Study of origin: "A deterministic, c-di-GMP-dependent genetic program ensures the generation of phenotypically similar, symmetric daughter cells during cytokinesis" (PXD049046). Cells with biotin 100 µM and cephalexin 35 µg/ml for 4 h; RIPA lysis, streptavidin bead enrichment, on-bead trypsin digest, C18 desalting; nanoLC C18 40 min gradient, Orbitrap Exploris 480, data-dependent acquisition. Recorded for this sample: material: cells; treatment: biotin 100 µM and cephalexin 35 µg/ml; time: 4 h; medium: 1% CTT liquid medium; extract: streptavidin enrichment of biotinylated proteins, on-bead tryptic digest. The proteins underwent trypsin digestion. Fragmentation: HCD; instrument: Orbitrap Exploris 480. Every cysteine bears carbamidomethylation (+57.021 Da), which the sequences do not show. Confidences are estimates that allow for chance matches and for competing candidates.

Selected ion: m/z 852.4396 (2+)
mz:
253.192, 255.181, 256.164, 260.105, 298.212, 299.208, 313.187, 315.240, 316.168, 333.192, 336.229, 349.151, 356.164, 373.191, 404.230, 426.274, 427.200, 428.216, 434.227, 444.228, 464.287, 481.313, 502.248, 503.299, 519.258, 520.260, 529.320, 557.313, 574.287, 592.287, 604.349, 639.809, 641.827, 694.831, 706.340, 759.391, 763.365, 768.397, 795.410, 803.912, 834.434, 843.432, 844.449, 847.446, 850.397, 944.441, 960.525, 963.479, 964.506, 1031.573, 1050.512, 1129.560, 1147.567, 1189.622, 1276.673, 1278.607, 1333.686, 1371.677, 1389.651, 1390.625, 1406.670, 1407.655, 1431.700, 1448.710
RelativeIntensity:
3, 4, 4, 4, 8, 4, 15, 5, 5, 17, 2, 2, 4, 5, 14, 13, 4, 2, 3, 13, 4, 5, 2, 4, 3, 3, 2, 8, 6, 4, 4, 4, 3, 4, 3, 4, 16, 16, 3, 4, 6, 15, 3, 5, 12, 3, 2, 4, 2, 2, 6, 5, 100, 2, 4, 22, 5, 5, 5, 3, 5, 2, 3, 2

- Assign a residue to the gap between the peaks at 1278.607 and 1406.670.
  The residue mass of glutamine (Q) is 128.059, which matches the gap of 128.063.

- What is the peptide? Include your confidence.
  IAIQMPSLSPTMTEGK
Certainty: high
Alternative assignments: nothing close

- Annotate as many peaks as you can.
  int(QM): 260.11
b3+: 298.21
int(AIQ): 313.19
int(IQM): 373.19
b4+: 426.27
y4+: 434.23
int(AIQM): 444.23
a5+: 529.32
b5+: 557.31
y11++: 574.29
y12++: 639.81
y13-H2O++: 694.83
y7+: 763.37
precursor-H2O++: 843.43
y8+: 850.40
y9+: 963.48
y10+: 1050.51
y11-H2O+: 1129.56
y11+: 1147.57
y12+: 1278.61
y13-NH3+: 1389.65
y13+: 1406.67

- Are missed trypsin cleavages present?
  None.

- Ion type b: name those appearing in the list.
  b3, b4 and b5.

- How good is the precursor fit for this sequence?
  Theoretical m/z = 852.4390, thus error = +0.7 ppm.